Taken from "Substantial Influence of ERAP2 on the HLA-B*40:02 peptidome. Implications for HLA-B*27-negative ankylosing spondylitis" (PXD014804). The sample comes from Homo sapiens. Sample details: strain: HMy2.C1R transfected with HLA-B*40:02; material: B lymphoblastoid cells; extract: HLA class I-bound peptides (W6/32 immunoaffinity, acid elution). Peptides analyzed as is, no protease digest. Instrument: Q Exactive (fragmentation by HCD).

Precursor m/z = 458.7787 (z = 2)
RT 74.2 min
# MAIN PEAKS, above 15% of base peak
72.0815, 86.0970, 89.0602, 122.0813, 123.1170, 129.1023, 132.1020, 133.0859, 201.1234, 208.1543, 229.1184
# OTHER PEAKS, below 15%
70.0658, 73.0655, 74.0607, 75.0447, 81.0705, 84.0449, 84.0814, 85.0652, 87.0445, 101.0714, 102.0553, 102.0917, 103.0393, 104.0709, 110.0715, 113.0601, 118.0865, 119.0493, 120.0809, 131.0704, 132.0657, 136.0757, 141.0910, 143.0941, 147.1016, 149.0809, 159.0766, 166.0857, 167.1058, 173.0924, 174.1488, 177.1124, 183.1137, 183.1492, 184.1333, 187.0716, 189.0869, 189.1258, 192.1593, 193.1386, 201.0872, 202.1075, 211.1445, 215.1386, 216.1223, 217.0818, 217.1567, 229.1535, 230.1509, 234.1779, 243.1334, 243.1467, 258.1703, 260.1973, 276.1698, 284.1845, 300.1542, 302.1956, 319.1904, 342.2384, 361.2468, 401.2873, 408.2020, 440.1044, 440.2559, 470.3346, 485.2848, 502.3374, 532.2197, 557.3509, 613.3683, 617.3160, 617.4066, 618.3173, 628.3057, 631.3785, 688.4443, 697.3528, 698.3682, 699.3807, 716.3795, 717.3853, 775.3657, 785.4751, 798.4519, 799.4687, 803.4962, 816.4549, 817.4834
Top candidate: VEAFKPIL (firm)
Mods: none
Mass error: -0.1 ppm
Matched intensity: 43%
Species: Homo sapiens
Order not fixed by the main ion series: P6-I7
Peak labels:
72.0815  imm. V
86.0970  imm. L/I
201.1234  a2
132.1020  y1
229.1184  b2
70.0658  imm. P
342.2384  y3
102.0553  imm. E
120.0809  imm. F
688.4443  y6
84.0814  imm. K-NH3
84.0449  imm. E-H2O
817.4834  y7
470.3346  y4
300.1542  b3
799.4687  y7-H2O
617.4066  y5